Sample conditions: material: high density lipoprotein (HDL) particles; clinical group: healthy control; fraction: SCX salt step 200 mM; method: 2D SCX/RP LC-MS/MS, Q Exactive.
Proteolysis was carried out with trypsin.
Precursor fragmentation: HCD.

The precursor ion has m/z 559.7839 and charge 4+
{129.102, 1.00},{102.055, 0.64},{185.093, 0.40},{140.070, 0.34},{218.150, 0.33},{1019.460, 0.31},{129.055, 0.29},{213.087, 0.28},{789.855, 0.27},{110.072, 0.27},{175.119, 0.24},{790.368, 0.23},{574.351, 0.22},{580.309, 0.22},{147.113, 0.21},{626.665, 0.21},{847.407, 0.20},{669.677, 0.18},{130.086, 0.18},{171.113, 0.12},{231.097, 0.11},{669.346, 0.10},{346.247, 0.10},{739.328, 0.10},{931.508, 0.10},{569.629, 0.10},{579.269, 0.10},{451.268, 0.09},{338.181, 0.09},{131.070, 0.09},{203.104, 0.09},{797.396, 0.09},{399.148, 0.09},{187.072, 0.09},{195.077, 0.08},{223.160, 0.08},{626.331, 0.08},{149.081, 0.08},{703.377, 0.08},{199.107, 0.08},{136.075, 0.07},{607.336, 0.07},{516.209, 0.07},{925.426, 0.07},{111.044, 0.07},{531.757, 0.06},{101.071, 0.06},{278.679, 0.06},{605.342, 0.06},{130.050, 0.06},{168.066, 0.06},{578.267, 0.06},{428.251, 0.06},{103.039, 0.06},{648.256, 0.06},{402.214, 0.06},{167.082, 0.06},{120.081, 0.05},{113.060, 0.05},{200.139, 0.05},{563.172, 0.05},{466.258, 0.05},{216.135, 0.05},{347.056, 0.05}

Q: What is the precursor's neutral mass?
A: First m/z − 1.00728, then × 4: 2235.106 Da.

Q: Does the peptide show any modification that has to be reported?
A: Yes, report oxidation on M9.

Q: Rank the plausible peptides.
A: ETEGLRQEM[+15.9949]SKDLEEVKAK (confidence 99%)

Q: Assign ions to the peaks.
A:
- imm(Q), 101.071
- a(1), 102.055
- y(1)-H2O, 129.102
- y(1)-NH3, 130.086
- y(1), 147.113
- y(2)-H2O, 200.139
- a(2), 203.104
- b(2)-H2O, 213.087
- y(2), 218.150
- y(4)^2, 223.160
- b(2), 231.097
- y(5)-H2O^2, 278.679
- y(3), 346.247
- b(4)-H2O, 399.148
- int(EVKA), 428.251
- y(8)^2, 466.258
- y(14)^3, 569.629
- y(5), 574.351
- y(16)^3, 626.331
- y(17)^3, 669.346
- y(17)^3 M+1, 669.677
- y(8), 931.508

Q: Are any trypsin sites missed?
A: Yes: after R6, K11 and K17 (3 in all).

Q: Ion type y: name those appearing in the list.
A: y1, y2, y3, y4, y5, y8, y14, y16 and y17.

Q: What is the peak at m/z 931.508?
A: At m/z 931.508: y(8), corresponding to the last 8 residues (DLEEVKAK), charge 1+.

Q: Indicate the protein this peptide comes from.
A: Apolipoprotein A-I (APOA1, P02647), residues 102 to 120.